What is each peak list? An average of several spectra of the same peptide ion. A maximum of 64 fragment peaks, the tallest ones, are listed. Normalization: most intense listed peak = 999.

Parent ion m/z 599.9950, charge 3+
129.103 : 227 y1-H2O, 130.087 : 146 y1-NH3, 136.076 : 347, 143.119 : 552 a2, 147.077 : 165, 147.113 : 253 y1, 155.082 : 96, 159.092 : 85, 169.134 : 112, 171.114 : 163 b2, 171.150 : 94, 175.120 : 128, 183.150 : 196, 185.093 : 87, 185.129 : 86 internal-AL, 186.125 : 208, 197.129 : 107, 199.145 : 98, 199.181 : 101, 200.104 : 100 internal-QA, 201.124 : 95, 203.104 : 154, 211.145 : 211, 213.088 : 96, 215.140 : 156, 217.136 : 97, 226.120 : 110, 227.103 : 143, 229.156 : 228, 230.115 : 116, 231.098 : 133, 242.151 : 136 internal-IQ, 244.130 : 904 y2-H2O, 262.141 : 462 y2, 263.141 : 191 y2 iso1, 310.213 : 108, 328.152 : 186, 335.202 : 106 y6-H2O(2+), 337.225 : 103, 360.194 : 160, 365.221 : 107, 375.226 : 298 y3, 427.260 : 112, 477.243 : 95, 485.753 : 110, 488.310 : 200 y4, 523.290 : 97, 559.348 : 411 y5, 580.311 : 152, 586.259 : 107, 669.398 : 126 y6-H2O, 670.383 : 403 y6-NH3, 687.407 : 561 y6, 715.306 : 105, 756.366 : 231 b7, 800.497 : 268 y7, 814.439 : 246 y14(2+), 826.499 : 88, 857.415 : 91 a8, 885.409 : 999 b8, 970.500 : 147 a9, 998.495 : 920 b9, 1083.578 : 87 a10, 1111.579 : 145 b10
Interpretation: GLNERADELIQALIDK
Est. probability: 99%
Chemical formula: C77H132N22O27
Calculated mass: 1796.9632 Da
Intensity explained: 63%
Order not fixed by the main ion series: G1-L2, N3-D7

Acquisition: The sample originates from Escherichia coli. Dissociation method: HCD.